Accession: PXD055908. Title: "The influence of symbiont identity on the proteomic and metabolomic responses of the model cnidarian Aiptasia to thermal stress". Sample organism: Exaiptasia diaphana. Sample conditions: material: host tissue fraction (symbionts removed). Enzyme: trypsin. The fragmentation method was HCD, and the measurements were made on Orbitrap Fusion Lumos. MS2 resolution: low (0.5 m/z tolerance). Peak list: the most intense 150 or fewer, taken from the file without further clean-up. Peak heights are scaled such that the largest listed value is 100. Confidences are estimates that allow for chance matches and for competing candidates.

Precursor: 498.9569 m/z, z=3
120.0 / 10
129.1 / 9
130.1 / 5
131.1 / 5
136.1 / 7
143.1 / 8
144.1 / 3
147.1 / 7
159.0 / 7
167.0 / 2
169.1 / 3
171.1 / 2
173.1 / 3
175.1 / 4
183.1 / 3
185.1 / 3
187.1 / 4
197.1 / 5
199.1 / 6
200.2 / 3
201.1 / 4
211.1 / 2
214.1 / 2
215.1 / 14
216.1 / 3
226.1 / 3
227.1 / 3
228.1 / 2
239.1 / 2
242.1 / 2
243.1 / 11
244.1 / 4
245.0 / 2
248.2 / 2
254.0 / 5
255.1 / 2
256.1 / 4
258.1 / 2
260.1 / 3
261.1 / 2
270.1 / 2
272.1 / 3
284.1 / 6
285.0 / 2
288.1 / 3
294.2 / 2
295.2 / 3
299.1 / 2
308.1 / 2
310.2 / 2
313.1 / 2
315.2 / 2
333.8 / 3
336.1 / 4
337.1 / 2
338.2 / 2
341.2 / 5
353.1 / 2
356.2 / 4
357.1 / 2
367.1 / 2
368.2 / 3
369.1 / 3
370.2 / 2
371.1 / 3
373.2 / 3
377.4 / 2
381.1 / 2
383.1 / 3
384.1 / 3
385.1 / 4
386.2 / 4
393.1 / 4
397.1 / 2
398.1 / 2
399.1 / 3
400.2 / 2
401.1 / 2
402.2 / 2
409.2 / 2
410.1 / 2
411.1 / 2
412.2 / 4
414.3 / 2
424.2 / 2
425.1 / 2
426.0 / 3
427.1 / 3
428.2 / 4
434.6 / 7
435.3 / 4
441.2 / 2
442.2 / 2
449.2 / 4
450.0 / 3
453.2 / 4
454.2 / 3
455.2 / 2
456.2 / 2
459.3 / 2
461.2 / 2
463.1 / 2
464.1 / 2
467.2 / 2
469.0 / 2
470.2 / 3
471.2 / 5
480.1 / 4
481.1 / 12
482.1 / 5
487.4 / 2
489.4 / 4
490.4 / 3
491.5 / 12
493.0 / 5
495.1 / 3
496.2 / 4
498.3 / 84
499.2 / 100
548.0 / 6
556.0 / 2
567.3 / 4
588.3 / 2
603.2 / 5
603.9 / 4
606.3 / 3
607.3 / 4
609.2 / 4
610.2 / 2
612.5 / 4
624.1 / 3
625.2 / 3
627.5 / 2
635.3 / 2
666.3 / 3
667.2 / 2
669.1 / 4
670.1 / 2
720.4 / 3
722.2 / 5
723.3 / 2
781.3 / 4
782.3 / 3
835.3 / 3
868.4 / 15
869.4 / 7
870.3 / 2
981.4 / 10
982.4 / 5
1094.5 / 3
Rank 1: GTIEILSDVH(cam)LIK 90%
Modifications: carbamidomethylation on H10 | Chemical formula: C67H115N17O21 | Matched intensity: 17% | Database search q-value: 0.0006 | From protein: 60S acidic ribosomal protein P0 (A0A913WWW9) | Protein positions: 150-162
Assignments: 129.1 y1-H2O; 147.1 y1; 159.0 b2; 254.0 b3-H2O; 260.1 y2; 272.1 b3; 373.2 y3; 401.1 b4; 434.6 y7^2; 491.5 y8^2; 493.0 precursor-H2O^3; 548.0 y9^2; 567.3 y4; 612.5 y10^2; 666.3 y5; 669.1 y11^2; 781.3 y6; 868.4 y7; 869.4 y7 isotope; 981.4 y8; 982.4 y8 isotope; 1094.5 y9